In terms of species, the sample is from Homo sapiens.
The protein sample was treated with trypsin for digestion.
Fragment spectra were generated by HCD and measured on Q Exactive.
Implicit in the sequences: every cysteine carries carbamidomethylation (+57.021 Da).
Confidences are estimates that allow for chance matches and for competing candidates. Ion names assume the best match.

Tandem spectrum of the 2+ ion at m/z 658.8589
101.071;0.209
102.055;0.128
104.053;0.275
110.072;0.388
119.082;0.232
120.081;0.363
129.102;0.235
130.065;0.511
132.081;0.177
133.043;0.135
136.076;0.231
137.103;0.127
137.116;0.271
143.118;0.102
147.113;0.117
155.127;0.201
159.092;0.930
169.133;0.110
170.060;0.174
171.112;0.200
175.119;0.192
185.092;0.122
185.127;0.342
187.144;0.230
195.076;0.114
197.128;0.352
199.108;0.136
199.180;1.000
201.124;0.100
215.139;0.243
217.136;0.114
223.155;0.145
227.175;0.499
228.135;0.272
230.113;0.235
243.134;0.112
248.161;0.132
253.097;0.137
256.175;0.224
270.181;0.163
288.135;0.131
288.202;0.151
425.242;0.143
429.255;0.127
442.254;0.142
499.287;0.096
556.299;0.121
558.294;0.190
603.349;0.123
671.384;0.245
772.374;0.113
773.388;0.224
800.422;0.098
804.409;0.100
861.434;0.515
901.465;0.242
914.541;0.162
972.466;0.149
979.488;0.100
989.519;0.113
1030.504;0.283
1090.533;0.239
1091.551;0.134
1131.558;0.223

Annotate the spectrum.
y1 (155.127); y2 (256.175); y3 (442.254); y4 (556.299); y6 (804.409); y7 (861.434); y9 (1090.533); b2 (227.175); y1-H2O (137.116); y8-NH3 (972.466); a2 (199.180); imm(Q) (101.071); imm(F) (120.081); imm(W) (159.092)

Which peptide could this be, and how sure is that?
LLTQGFTNWTK[+8.0142]
Certainty: confident

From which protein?
SWI/SNF-related matrix-associated actin-dependent regulator of chromatin subfamily A member 1 (SMARCA1, P28370), residues 840 to 850.

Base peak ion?
Assignment for m/z 199.180: a2, i.e. the first 2 residues (LL), charge 1+, minus CO.